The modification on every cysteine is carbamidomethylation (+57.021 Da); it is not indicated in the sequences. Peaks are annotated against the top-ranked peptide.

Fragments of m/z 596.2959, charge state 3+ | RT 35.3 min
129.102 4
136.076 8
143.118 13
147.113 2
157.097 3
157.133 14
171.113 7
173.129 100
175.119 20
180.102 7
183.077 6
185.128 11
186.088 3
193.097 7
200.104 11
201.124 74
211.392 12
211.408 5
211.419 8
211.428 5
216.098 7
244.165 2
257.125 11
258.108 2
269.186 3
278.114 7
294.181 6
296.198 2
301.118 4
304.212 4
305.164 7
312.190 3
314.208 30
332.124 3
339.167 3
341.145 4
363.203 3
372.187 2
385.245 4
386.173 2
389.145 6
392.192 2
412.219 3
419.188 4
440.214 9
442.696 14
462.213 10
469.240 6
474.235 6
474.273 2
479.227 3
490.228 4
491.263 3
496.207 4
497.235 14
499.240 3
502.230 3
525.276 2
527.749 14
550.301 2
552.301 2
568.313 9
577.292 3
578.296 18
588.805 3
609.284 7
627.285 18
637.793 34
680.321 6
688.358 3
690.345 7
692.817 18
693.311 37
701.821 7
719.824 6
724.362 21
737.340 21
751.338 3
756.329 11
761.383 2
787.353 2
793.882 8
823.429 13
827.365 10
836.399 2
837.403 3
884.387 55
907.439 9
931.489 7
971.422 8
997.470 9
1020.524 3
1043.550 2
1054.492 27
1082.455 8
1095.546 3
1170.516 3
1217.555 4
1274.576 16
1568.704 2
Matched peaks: y1 (175.119), y3 (419.188), y4 (490.228), y5 (627.285), y6 (756.329), y7 (827.365), y8 (884.387), y8²⁺ (442.696), y9 (997.470), y9²⁺ (499.240), y10 (1054.492), y10²⁺ (527.749), y11 (1217.555), y11²⁺ (609.284), y12 (1274.576), y12²⁺ (637.793), y13²⁺ (701.821), y14²⁺ (737.340), y15²⁺ (793.882), b2 (201.124), b3 (314.208), b4 (385.245), y13-H2O²⁺ (692.817), y13-NH3²⁺ (693.311), b3-H2O (296.198), a2 (173.129), int GI-CO (143.118), int LA-CO (157.133), int GI (171.113), int LA (185.128), int QG (186.088), int AQ (200.104), int AQG (257.125), int GAE (258.108), int GYG (278.114), Imm-Y (136.076)
Matches:
  SLLAQGYGIGAEHAN[Deamidated]ER	90%
Elemental formula: C76H119N23O27
Precursor mass error: +0.7 ppm
Matched intensity: 65%
Bond coverage: 14 of 16
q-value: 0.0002
From protein: Carboxysome assembly protein CcmM (ccmM, P72758)
Location: 253-269
Residues the ladder does not order: S1-L2, N15-E16

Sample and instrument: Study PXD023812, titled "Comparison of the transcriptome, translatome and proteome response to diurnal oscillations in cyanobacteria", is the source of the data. The sample material stems from Synechocystis sp. PCC 6803 substr. GT-I. Conditions of this sample: strain: PCC 6803 substrain GT-I; material: cells; medium: BG-11; setting: turbidostat photobioreactor, artificial day-night light regime, 7% CO2. Protein cleavage by trypsin. Note that the data were acquired on Q Exactive HF with HCD fragmentation.